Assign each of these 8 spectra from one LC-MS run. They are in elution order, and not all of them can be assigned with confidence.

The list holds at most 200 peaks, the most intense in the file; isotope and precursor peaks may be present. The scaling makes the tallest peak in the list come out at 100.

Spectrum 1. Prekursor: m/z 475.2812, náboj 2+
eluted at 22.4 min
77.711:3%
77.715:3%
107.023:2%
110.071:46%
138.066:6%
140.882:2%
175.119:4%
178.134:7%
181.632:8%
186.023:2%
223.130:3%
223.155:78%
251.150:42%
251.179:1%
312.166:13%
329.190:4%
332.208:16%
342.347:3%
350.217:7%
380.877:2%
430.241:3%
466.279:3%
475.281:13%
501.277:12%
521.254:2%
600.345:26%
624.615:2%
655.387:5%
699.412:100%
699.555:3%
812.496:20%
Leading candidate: HIVVATPGR (high)
PTMs: none | Chemical formula: C42H72N14O11 | Explained intensity: 88% | Cleavages seen: 7 of 8 | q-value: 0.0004 | Observed mass: 948.548 Da
Peak annotations:
immonium H 110.071
y1 175.119
a2 223.155
b2 251.150
y3-NH3 312.166
y3 329.190
b3-H2O 332.208
b3 350.217
y4 430.241
precursor-H2O 2+ 466.279
precursor 2+ 475.281
y5 501.277
y6 600.345
y7 699.412
y8 812.496

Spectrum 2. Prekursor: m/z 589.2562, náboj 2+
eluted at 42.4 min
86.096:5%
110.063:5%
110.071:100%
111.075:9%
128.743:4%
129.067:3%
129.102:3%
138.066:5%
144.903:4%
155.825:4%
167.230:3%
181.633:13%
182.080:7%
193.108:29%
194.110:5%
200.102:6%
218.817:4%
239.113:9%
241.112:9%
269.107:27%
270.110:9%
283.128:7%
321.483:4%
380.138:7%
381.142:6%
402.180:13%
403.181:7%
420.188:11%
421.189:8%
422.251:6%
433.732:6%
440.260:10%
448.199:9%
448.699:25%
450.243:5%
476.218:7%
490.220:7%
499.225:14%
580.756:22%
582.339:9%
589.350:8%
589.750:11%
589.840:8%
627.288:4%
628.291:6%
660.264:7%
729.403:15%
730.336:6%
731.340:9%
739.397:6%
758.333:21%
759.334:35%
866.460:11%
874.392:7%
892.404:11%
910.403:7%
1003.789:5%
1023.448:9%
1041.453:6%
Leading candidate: HMEGFGVHTY (low)
Observed mass: 1176.498 Da
Peak annotations:
immonium H 110.071
immonium H isotope 111.075
y1 182.080
HT internal 239.113
a2 241.112
b2 269.107
b2 isotope 270.110
y2 283.128
b3-H2O 380.138
y3-H2O 402.180
y3-H2O isotope 403.181
y3 420.188
b8 2+ 448.199
a7 730.336
b7 758.333

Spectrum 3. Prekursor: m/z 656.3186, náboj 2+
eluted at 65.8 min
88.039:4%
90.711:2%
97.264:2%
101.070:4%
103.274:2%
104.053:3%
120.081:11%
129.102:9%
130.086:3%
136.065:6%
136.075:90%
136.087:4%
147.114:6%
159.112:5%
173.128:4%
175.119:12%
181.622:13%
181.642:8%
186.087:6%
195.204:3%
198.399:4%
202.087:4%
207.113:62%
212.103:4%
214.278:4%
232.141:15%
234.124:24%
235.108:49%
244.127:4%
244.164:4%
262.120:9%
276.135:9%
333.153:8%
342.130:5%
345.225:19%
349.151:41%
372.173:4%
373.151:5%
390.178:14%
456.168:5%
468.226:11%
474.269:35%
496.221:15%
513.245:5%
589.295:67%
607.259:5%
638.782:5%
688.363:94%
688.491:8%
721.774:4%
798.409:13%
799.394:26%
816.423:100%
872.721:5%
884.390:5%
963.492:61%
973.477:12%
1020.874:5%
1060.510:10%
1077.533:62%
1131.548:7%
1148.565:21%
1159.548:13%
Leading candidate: YANFQVDEIGR (high)
PTMs: none | Chemical formula: C58H86N16O19 | Explained intensity: 83% | Cleavages seen: 10 of 10 | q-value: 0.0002 | Observed mass: 1310.623 Da
Peak annotations:
immonium D 88.039
immonium Q 101.070
immonium F 120.081
immonium Y 136.075
y1 175.119
AN internal 186.087
a2 207.113
y2 232.141
NF-CO internal 234.124
b2 235.108
NF internal 262.120
FQ internal 276.135
ANF internal 333.153
y3 345.225
b3 349.151
NFQ internal 390.178
a4 468.226
y4 474.269
b4 496.221
y5 589.295
y6 688.363
y7-H2O 798.409
y7-NH3 799.394
y7 816.423
y8 963.492
y9-NH3 1060.510
y9 1077.533
y10-NH3 1131.548
y10 1148.565

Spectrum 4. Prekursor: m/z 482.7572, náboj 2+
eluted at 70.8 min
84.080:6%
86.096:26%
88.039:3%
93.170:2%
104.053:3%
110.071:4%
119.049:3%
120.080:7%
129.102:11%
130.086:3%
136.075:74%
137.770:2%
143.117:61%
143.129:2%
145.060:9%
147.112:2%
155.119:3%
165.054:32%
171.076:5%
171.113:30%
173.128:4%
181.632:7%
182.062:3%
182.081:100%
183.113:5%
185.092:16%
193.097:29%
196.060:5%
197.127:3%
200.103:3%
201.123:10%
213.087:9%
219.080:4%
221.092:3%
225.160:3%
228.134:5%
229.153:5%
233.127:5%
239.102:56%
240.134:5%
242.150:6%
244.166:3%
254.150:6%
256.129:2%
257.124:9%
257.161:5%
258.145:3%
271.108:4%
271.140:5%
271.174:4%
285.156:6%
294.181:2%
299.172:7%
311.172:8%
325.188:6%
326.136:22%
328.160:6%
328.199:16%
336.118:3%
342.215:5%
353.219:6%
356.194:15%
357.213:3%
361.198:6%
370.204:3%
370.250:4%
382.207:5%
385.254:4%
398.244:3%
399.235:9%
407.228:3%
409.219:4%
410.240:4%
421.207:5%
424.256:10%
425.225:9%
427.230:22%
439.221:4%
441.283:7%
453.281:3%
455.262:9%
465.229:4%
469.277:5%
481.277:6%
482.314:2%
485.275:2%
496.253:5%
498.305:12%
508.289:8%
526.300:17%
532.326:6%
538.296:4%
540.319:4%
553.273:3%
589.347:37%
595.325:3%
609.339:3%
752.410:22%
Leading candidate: AVAGAGVLSGY (high)
PTMs: none | Chemical formula: C43H69N11O14 | Explained intensity: 55% | Cleavages seen: 9 of 10 | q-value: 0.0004 | Observed mass: 963.500 Da
Peak annotations:
immonium L/I 86.096
immonium Y 136.075
a2 143.117
SG internal 145.060
b2 171.113
LS-CO internal 173.128
y1 182.081
LS-H2O internal 183.113
AGA internal 200.103
LS internal 201.123
y2-H2O 221.092
VAG internal 228.134
y2 239.102
LSG-H2O internal 240.134
b3 242.150
AGAG internal 257.124
LSG internal 258.145
a4 271.174
GAGV internal 285.156
b4 299.172
y3 326.136
a5 342.215
GVLS internal 357.213
b5 370.204
a6 399.235
b6-H2O 409.219
y4-H2O 421.207
b6 427.230
y4 439.221
a7 498.305
b7-H2O 508.289
b7 526.300

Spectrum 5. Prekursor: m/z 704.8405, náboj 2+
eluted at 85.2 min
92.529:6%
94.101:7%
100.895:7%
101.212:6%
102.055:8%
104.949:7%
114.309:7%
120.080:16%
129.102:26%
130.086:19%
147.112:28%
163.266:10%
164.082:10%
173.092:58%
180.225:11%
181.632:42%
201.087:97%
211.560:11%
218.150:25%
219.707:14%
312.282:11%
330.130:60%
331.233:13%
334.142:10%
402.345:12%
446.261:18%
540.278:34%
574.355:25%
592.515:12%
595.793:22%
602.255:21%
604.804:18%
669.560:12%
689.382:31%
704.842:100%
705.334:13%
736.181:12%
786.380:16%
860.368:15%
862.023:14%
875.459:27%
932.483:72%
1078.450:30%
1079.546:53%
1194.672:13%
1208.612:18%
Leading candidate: AEEFGWDKDLAK (high)
PTMs: none | Chemical formula: C64H93N15O21 | Explained intensity: 72% | Cleavages seen: 10 of 11 | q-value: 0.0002 | Observed mass: 1407.666 Da
Peak annotations:
immonium E 102.055
immonium F 120.080
y1-H2O 129.102
y1-NH3 130.086
y1 147.112
a2 173.092
b2 201.087
y2 218.150
b3 330.130
y3 331.233
EFG internal 334.142
y4 446.261
y9 2+ 540.278
y5 574.355
y10-H2O 2+ 595.793
y10 2+ 604.804
y6 689.382
precursor 2+ 704.842
y7 875.459
y8 932.483
b9 1078.450
y9 1079.546

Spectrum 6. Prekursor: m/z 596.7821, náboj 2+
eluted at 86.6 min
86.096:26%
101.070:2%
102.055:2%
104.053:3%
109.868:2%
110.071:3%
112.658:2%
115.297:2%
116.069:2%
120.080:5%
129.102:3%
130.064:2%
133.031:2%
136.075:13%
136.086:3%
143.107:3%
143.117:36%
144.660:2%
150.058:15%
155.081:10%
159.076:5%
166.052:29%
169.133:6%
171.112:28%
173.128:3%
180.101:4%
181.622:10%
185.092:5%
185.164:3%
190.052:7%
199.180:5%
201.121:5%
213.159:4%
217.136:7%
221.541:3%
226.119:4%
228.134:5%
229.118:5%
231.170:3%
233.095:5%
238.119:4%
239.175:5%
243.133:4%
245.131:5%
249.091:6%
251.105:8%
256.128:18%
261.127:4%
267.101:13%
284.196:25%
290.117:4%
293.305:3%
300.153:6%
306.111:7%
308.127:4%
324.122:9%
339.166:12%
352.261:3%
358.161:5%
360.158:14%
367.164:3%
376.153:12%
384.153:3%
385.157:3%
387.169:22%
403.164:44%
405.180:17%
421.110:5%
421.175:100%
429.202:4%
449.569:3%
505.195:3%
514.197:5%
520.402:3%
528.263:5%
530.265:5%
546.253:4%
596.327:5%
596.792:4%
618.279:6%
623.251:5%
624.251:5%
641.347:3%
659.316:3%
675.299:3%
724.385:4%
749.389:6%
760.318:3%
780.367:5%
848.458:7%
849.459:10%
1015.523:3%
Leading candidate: AVLMDLEPGTM[Oxidation] (fairly high) / AVLM[Oxidation]DLEPGTM (very low)
PTMs: oxidation on M11 | Chemical formula: C50H85N11O18S2 | Explained intensity: 56% | Cleavages seen: 7 of 10 | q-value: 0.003 | Observed mass: 1191.550 Da
Peak annotations (best match):
immonium L/I 86.096
immonium E 102.055
immonium M 104.053
a2 143.117
PG internal 155.081
GT internal 159.076
y1 166.052
b2 171.112
VL-CO internal 185.164
DL-CO internal 201.121
VL internal 213.159
LM-CO internal 217.136
DL internal 229.118
PGT-H2O internal 238.119
LE internal 243.133
LM internal 245.131
y2-H2O 249.091
PGT internal 256.128
y2 267.101
b3 284.196
y3-H2O 306.111
y3 324.122
DLE internal 358.161
LMD internal 360.158
y4-H2O 403.164
y4 421.175
b5 530.265
y7-H2O 760.318

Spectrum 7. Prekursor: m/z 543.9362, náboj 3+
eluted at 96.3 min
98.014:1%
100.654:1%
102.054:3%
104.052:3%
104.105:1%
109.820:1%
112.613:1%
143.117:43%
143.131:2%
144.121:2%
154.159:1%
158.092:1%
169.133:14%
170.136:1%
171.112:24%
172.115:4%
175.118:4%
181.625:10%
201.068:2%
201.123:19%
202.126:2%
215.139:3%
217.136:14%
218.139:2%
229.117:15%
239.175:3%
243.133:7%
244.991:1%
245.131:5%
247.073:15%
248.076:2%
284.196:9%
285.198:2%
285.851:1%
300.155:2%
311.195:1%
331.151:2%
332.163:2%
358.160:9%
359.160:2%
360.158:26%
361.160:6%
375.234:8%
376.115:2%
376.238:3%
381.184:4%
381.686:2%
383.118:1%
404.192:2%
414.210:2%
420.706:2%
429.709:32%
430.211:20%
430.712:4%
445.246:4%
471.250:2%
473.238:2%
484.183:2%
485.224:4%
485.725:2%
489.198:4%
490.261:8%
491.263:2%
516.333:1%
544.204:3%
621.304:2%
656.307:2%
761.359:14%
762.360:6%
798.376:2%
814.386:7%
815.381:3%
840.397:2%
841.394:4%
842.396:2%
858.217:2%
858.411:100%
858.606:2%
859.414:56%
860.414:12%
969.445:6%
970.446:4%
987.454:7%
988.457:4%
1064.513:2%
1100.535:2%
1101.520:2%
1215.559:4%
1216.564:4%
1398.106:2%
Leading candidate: AVLMDLEPGT[Dehydrated]MDSLR (low) / AVLMDLEPGT[Dehydrated]MDSIR (low)
Observed mass: 1628.787 Da
Peak annotations (best match):
immonium E 102.054
immonium M 104.052
a2 143.117
a2 isotope 144.121
y1-NH3 158.092
b2 171.112
b2 isotope 172.115
y1 175.118
SL internal 201.123
SL internal isotope 202.126
LE-CO internal 215.139
LM-CO internal 217.136
LM-CO internal isotope 218.139
DL internal 229.117
LE internal 243.133
LM internal 245.131
MD internal 247.073
MD internal isotope 248.076
b3 284.196
b3 isotope 285.198
DLE internal 358.160
DLE internal isotope 359.160
LMD internal 360.158
LMD internal isotope 361.160
y3 375.234
y3 isotope 376.238
y7 2+ 381.184
y7 2+ isotope 381.686
y8-H2O 2+ 420.706
y8 2+ 429.709
y8 2+ isotope 430.211
y8 2+ 2nd isotope 430.712
y4-NH3 473.238
PGT[Dehydrated]MD internal 484.183
y9-H2O 2+ 485.224
y9-H2O 2+ isotope 485.725
MDLE internal 489.198
y4 490.261
y4 isotope 491.263
y5 621.304
y7 761.359
y7 isotope 762.360
y8-H2O 840.397
y8 858.411
y8 isotope 859.414
y8 2nd isotope 860.414
y9-H2O 969.445
y9-H2O isotope 970.446
y9 987.454
y9 isotope 988.457
y10 1100.535
y11 1215.559
y11 isotope 1216.564

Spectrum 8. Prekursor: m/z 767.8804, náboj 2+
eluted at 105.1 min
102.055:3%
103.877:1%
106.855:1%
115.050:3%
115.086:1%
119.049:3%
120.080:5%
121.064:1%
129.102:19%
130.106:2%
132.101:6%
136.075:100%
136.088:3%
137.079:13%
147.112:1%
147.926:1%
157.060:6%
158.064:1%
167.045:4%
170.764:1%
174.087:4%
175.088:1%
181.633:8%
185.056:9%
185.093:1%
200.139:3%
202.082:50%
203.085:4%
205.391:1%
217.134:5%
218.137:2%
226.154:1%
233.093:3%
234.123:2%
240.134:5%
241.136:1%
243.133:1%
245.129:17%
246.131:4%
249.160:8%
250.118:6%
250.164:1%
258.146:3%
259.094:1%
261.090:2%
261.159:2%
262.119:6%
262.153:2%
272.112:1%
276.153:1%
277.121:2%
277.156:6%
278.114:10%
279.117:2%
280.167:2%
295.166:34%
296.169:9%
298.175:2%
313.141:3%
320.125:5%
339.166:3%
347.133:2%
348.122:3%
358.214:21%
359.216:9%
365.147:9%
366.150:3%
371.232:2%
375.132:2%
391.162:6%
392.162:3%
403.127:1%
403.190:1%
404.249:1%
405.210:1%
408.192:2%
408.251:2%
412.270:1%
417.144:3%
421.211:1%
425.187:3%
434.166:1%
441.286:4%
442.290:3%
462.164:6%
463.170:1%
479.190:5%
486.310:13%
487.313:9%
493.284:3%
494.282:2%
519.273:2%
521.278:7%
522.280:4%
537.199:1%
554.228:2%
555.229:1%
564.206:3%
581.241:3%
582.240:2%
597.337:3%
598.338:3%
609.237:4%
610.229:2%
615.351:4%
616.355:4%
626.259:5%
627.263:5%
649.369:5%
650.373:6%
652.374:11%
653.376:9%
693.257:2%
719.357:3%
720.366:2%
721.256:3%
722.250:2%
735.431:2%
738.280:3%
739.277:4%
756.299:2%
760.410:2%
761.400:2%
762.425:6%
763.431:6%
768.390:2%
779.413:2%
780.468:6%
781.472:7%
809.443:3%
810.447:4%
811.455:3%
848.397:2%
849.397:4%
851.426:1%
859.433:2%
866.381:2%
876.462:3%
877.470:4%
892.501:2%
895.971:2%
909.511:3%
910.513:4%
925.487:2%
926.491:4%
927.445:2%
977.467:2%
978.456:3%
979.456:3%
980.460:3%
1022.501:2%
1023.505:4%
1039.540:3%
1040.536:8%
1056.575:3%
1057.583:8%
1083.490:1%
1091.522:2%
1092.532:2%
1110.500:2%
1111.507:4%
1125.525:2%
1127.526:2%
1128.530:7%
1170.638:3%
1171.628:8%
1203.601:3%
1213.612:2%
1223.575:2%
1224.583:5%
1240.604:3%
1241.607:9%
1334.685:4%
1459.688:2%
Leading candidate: SNYNFEKPFLYL (high)
PTMs: none | Chemical formula: C75H103N15O20 | Explained intensity: 57% | Cleavages seen: 9 of 11 | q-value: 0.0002 | Observed mass: 1533.746 Da
Peak annotations:
immonium E 102.055
immonium F 120.080
y1 132.101
immonium Y 136.075
immonium Y isotope 137.079
a2 174.087
b2-NH3 185.056
b2 202.082
b2 isotope 203.085
PF-CO internal 217.134
PF-CO internal isotope 218.137
KP internal 226.154
NF-CO internal 234.123
EK-H2O internal 240.134
EK-H2O internal isotope 241.136
PF internal 245.129
PF internal isotope 246.131
NY-CO internal 250.118
EK internal 258.146
FL internal 261.159
NF internal 262.119
FE internal 277.121
y2-H2O 277.156
NY internal 278.114
NY internal isotope 279.117
y2 295.166
y2 isotope 296.169
b3-H2O 347.133
b3-NH3 348.122
PFL internal 358.214
PFL internal isotope 359.216
b3 365.147
b3 isotope 366.150
NFE internal 391.162
NFE internal isotope 392.162
y3 408.251
YNF internal 425.187
b4-NH3 462.164
b4-NH3 isotope 463.170
b4 479.190
KPFL internal 486.310
PFLY internal 521.278
PFLY internal isotope 522.280
YNFE internal 554.228
YNFE internal isotope 555.229
b5-NH3 609.237
b5 626.259
y5 652.374
y5 isotope 653.376
b6-NH3 738.280
y6 780.468
y7 909.511
y8 1056.575
b9-NH3 1110.500
b9 1127.526
b10-NH3 1223.575
b10 1240.604

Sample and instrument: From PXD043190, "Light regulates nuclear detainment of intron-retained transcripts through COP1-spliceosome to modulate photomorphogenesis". Source organism: Arabidopsis thaliana. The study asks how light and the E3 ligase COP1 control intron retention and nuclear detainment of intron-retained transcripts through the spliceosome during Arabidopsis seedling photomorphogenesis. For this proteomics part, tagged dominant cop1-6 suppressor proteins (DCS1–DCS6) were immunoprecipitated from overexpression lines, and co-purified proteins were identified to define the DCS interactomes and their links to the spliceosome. Experimental condition: genotype: DCS2 overexpression (YFP tag); treatment: immunoprecipitation bait DCS2 (YFP tag). Digestion of the proteins employed trypsin. Run on Orbitrap Fusion, fragmented with HCD.